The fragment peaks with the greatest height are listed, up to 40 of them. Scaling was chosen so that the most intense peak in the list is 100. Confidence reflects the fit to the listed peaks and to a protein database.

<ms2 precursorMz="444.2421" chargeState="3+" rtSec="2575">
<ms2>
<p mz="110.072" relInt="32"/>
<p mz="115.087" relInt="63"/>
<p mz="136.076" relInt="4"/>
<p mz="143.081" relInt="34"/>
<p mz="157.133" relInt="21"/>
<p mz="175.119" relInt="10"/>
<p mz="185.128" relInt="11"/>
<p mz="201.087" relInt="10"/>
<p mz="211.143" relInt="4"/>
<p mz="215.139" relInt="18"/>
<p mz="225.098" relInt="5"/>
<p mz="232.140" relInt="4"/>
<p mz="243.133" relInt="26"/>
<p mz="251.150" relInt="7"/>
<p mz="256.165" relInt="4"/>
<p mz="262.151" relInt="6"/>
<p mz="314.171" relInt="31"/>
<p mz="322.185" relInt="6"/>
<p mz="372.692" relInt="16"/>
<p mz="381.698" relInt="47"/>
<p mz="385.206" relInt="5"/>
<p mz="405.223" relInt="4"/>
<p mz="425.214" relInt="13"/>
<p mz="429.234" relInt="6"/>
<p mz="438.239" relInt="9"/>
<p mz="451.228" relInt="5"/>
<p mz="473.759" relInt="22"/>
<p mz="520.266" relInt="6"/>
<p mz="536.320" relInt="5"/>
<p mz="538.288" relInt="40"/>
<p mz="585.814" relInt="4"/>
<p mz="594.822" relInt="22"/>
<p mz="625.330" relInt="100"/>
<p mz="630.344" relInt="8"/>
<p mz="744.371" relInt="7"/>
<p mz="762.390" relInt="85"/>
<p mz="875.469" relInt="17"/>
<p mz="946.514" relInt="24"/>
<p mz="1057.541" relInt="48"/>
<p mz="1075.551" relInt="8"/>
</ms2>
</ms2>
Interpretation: AALEALHSLYSR
Conf.: 99%
PTMs: none; Formula: C59H95N17O18; Intensity explained: 92%; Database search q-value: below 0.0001; Neutral mass: 1329.704 Da
What each peak is: {"175.119": "y1", "262.151": "y2", "425.214": "y3", "625.330": "y5", "762.390": "y6", "381.698": "y6(2+)", "875.469": "y7", "438.239": "y7(2+)", "946.514": "y8", "473.759": "y8(2+)", "1075.551": "y9", "594.822": "y10(2+)", "630.344": "y11(2+)", "143.081": "b2", "256.165": "b3", "385.206": "b4", "744.371": "y6-H2O", "372.692": "y6-H2O(2+)", "429.234": "y7-H2O(2+)", "1057.541": "y9-H2O", "585.814": "y10-H2O(2+)", "115.087": "a2", "157.133": "internal-AL-CO", "185.128": "internal-AL", "201.087": "internal-EA", "215.139": "internal-LE-CO", "225.098": "internal-HS", "243.133": "internal-LE", "251.150": "internal-LH", "314.171": "internal-ALE", "322.185": "internal-ALH", "451.228": "internal-EALH", "110.072": "immonium H", "136.076": "immonium Y"}

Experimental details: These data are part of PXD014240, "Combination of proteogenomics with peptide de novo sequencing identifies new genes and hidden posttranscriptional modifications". Derived from Sordaria macrospora. Conditions of this sample: strain: R19027 (wild type); genotype: wild type; genome: PRJNA391581; material: mycelium; time: 7 days; medium: BMM liquid medium; method: trypsin digestion, pH 8. Digestion was done with trypsin.